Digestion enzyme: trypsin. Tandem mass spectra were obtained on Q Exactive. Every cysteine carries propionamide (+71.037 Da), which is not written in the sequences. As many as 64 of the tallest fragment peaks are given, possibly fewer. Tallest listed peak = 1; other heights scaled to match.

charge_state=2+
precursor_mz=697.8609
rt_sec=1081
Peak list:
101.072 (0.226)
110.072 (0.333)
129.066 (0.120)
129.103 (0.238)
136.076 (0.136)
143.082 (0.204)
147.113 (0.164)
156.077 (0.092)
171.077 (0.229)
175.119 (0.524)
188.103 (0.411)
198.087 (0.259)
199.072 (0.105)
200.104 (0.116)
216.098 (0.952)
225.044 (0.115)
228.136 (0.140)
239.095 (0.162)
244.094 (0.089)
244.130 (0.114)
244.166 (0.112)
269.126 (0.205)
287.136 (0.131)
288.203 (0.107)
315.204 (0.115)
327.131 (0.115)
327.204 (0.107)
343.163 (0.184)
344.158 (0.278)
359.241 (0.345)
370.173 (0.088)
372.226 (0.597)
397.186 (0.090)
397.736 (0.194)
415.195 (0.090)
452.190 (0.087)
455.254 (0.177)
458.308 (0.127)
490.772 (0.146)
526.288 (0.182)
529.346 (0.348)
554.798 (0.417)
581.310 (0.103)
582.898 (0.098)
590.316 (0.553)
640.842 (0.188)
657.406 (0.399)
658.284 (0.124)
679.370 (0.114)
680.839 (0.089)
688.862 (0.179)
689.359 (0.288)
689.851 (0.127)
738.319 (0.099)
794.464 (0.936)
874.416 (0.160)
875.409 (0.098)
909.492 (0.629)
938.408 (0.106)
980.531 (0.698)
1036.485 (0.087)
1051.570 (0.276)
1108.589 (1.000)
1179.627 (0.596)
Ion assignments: 175.119 [y1 +R]; 288.203 [y2 +L]; 359.241 [y3 +A]; 458.308 [y4 +V]; 529.346 [y5 +A]; 657.406 [y6 +Q]; 794.464 [y7 +H]; 397.736 [y7++]; 909.492 [y8 +N[+0.9840]]; 455.254 [y8++]; 980.531 [y9 +A]; 490.772 [y9++]; 1051.570 [y10 +A]; 526.288 [y10++]; 1108.589 [y11 +G]; 554.798 [y11++]; 1179.627 [y12 +A]; 590.316 [y12++]; 640.842 [y13++ +T]; 216.098 [b2 +NT]; 287.136 [b3 +A]; 344.158 [b4 +G]; 415.195 [b5 +A]; 738.319 [b8 +AN[+0.9840]H]; 1036.485 [b11 +QAV]; 198.087 [b2-H2O]; 199.072 [b2-NH3]; 269.126 [b3-H2O]; 327.131 [b4-NH3]; 397.186 [b5-H2O]; 188.103 [a2]; 688.862 [precursor-H2O++]; 129.066 [internal AG]; 143.082 [internal AA]; 200.104 [internal QA]; 452.190 [internal AN[+0.9840]HQ]; 101.072 [Q immonium]; 110.072 [H immonium]; 689.359 [precursor-H2O++ 13C]
What it could be:
* NTAGAAN[+0.9840]HQAVALR: almost certain, 99%
Modified residues: deamidation on N7
Theoretical neutral mass: 1393.7062 Da
Backbone bonds with an ion: 13 of 13
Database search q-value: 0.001